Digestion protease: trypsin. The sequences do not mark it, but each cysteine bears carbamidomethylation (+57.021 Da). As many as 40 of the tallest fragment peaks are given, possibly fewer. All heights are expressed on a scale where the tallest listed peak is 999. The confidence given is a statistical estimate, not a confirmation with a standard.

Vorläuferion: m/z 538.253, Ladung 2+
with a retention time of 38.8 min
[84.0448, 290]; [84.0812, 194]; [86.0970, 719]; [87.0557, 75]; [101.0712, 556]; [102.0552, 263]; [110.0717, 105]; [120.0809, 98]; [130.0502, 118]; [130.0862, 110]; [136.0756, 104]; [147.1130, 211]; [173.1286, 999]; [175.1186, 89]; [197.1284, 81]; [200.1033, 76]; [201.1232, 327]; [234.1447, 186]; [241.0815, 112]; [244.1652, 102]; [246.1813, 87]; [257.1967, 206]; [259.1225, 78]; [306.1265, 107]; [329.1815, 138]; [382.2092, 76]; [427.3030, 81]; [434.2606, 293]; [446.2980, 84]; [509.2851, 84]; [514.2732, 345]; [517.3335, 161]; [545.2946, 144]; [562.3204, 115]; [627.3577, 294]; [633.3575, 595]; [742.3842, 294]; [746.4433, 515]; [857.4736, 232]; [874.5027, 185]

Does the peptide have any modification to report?
Yep: oxidation on M1.

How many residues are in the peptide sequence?
Residues: 9.

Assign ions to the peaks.
175.1186	y1+
514.2732	y5+
627.3577	y6+
742.3842	y7+
306.1265	a2+
84.0448	Q-NH3 immonium
86.0970	L/I immonium
101.0712	Q immonium

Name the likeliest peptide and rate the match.
M[+15.9949]WDIGGQPR [99%]
Further peaks fit a co-eluting peptide: SLQIAQSLSK (2+), giving y1+ 147.1130, b2+ 201.1232, y2+ 234.1447, b3+ 329.1815, y4+ 434.2606, y5+ 562.3204, y6+ 633.3575, y7+ 746.4433, y8+ 874.5027